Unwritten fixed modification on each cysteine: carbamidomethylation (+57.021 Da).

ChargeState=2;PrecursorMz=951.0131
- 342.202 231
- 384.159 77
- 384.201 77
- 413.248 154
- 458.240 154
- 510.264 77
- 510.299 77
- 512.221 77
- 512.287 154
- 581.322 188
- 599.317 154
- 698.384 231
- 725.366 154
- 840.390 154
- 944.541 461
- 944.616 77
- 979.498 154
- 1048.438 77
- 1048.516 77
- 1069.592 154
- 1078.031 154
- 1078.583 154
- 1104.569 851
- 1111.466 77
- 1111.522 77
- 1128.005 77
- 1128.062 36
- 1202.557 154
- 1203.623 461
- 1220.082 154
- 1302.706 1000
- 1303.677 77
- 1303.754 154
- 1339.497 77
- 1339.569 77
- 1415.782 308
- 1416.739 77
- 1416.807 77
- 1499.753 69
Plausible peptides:
* WADILVVCPLTANTLSK - 0.90
Molecular formula: C86H141N21O25S
Precursor mass error: -0.6 ppm
Labelled peaks: int(DIL) (342.202) | b5 (599.317) | b6 (698.384) | y9 (944.541) | y10 (1104.569) | y11 (1203.623) | y12 (1302.706) | y13 (1415.782)

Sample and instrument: Conditions of this sample: organism: Schwanniomyces etchellsii; strain: CECT 11406; material: yeast cells. The digesting enzyme was trypsin. The measurements were made on TripleTOF 6600+.